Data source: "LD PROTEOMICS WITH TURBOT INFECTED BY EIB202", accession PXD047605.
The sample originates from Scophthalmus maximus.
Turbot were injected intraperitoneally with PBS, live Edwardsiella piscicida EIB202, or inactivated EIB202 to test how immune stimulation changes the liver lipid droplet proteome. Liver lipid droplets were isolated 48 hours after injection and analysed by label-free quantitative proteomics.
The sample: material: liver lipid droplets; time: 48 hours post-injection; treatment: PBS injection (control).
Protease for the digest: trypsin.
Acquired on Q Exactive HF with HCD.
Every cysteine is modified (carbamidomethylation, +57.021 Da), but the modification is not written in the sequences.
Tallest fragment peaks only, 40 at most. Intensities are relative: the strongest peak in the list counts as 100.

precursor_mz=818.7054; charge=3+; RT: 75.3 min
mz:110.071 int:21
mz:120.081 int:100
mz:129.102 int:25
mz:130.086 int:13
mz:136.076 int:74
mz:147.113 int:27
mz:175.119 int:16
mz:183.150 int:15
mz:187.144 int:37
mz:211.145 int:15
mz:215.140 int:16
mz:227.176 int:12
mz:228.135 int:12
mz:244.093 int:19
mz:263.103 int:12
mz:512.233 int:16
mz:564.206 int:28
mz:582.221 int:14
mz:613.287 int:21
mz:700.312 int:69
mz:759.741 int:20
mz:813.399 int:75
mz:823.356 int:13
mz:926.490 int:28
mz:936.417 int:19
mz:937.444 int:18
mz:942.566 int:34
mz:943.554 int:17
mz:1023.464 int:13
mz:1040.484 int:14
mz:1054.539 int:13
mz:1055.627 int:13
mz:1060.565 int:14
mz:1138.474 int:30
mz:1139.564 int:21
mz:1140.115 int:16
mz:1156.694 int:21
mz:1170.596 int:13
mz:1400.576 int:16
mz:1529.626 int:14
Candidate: DAESHPWLSDFDQLLSTSYDK
Confidence: 0.99
Competing matches: none in contention
Modified residues: none | Theoretical neutral mass: 2453.1023 Da | Mass error: -3.2 ppm | Intensity explained: 61% | Backbone bonds with an ion: 10 of 20
Ions assigned:
110.071	imm(H)
120.081	imm(F)
129.102	y1-H2O
130.086	y1-NH3
136.076	imm(Y)
147.113	y1
227.176	int LL
244.093	int DQ
263.103	int DF
512.233	y4
613.287	y5
700.312	y6
813.399	y7
926.490	y8
936.417	b8
1023.464	b9
1054.539	y9
1138.474	b10
1400.576	b12